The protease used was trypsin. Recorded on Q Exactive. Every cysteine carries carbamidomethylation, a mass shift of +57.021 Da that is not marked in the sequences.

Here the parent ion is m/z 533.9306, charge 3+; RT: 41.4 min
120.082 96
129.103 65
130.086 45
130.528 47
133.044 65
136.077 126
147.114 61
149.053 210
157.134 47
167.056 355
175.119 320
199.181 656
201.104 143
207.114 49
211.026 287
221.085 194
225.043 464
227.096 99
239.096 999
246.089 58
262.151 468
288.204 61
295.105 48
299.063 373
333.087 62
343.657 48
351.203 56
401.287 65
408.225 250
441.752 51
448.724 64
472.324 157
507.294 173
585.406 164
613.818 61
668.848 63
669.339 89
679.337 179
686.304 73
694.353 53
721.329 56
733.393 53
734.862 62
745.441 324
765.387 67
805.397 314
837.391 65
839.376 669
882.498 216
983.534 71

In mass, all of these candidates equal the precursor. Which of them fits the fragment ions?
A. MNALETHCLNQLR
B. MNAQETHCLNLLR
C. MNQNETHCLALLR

MNQNETHCLALLR, labeled C. Tally of matched b and y ions: 4 for A, 5 for B and 12 for C.

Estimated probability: 0.99
Assignments:
133.044	immonium C(cam)
175.119	y(1)
246.089	b(2)
288.204	y(2)
401.287	y(3)
441.752	y(7)++
472.324	y(4)
585.406	y(5)
613.818	y(10)++
668.848	y(11)-H2O++
669.339	y(11)-NH3++
734.862	y(12)++
745.441	y(6)
882.498	y(7)
983.534	y(8)
Likely interfering peptide: LICGDVGFGK [z=2] - y(1) 147.114, y(3) 351.203, y(4) 408.225, y(5) 507.294, y(7) 679.337, y(8) 839.376